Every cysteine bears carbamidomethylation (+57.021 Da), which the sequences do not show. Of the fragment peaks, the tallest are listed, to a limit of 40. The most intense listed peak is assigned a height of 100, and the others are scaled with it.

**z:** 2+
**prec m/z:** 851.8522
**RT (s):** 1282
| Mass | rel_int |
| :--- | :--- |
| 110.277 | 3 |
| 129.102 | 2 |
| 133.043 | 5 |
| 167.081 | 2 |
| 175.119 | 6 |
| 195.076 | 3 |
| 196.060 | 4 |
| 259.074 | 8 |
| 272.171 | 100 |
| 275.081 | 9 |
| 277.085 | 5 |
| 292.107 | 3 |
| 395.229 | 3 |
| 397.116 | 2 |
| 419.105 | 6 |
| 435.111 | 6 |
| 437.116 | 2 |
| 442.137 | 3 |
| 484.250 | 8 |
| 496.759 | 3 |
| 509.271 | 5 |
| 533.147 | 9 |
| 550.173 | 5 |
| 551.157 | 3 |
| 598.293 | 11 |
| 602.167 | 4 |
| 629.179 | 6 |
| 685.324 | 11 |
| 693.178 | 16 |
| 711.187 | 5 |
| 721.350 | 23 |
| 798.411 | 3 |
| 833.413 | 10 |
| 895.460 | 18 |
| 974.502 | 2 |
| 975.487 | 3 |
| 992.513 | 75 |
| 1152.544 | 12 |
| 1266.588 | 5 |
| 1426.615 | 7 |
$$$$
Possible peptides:
- EM[+15.9949]CNCPPLSNPDPR, probability 0.99
PTMs: oxidation on M2 | Share of listed intensity explained: 83% | Bonds covered: 11 of 13 | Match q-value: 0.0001 | Taxon: Homo sapiens | Neutral mass: 1701.690 Da | Order not fixed by the main ion series: E1-M2, P11-D12
Explained peaks: 272.171 y2, 992.513 y9, 895.460 y8, 693.178 b5-H2O, 1152.544 y10, 685.324 y6, 598.293 y5, 533.147 b4-H2O, 275.081 CN internal, 484.250 y4, 259.074 b2-H2O, 1426.615 y12, 419.105 b3-H2O, 435.111 CNC internal, 175.119 y1, 1266.588 y11, 711.187 b5, 277.085 b2, 133.043 immonium C(cam), 509.271 PPLSN internal, 551.157 b4, 798.411 y7, 395.229 PPLS internal, 975.487 y9-NH3, 496.759 y9^2, 437.116 b3, 974.502 y9-H2O

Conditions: Source species: Homo sapiens. Sample conditions: material: right atrium biopsy; clinical group: mitral valve regurgitation; fraction: 8. The proteins were cleaved with trypsin. For these measurements the instrument was Q Exactive and fragmentation was done by HCD.